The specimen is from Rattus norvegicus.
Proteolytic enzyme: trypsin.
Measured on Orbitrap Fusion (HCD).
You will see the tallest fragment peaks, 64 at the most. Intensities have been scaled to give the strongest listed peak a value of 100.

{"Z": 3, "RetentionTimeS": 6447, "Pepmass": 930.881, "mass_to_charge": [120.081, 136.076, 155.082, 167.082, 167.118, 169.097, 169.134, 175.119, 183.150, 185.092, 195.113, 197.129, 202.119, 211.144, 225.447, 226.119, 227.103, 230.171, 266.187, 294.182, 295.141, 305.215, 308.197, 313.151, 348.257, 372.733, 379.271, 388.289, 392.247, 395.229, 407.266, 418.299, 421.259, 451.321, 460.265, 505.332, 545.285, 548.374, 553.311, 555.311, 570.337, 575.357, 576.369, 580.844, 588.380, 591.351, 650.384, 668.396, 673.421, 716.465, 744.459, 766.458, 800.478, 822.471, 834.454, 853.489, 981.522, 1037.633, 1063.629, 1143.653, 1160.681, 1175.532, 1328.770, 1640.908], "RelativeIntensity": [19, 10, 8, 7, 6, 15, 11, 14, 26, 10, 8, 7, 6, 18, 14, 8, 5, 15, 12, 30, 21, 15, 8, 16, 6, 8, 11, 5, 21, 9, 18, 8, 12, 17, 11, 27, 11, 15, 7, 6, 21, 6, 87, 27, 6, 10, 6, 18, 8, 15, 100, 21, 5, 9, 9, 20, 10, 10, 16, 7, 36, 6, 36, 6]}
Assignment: [TMTpro]-SLAPAPPVLPSQPAPPISPVPVAQR - very high
PTMs: a TMTpro tag on the N-terminus | Elemental formula: C123[13C]7H213N31[15N]2O34 | Bond coverage: 14 of 24 | Species: Rattus norvegicus | Observed mass: 2789.621 Da | Residues whose order the peaks leave open: P6-V8, P10-Q12, P13-A14, P16-I17, P19-V20, P21-Q24
Fragment matches: y1 +R = 175.12, y5 = 570.34, y7 +PV = 766.46, y8 +S = 853.49, y10 +PI = 1063.63, y11 +P = 1160.68, y11++ = 580.84, y13 +PA = 1328.77, y16 +PSQ = 1640.91, y23++ = 1143.65, b1 +[TMTpro]-S = 392.25, b2 +L = 505.33, b3 +A = 576.37, b4 +P = 673.42, b5 +A = 744.46, b8 +PPV = 1037.63, y5-NH3 = 553.31, a3 = 548.37, a5 = 716.47, int. PS-H2O = 167.08, int. PP-CO = 167.12, int. AP = 169.10, int. PV-CO = 169.13, int. LP-CO = 183.15, int. PS = 185.09, int. PP = 195.11, int. PV = 197.13, int. LP = 211.14, int. QP = 226.12, int. PPV = 294.18, int. PSQ-H2O = 295.14, int. PPI = 308.20, int. PSQ = 313.15, int. PPIS = 395.23, int. PPVL = 407.27, int. PAPPVL = 575.36, int. PPVLPS = 591.35, intact tag = 305.22